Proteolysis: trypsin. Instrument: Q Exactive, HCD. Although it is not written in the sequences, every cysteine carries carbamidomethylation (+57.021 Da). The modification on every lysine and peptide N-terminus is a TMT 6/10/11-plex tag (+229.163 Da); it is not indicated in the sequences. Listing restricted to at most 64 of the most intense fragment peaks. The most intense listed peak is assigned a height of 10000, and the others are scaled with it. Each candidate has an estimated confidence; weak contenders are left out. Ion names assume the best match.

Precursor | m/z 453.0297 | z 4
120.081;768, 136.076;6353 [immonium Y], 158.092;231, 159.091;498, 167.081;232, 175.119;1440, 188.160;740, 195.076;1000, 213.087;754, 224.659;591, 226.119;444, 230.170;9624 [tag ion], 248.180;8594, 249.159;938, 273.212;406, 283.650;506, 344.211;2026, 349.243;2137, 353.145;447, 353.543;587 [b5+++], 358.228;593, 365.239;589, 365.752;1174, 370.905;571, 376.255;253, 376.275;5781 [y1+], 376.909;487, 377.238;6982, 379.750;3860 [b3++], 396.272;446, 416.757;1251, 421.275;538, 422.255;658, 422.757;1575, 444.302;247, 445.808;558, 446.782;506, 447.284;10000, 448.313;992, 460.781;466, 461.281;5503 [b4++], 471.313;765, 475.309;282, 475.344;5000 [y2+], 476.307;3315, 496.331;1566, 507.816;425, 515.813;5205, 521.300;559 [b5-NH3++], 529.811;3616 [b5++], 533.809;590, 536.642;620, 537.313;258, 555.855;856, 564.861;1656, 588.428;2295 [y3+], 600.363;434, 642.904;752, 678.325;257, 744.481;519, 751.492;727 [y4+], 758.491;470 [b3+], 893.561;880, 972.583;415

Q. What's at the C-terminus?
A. Lysine (K).

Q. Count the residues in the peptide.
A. The peptide is 9 residues long.

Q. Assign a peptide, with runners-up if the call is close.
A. {"KGNYHYLVK": "99%"}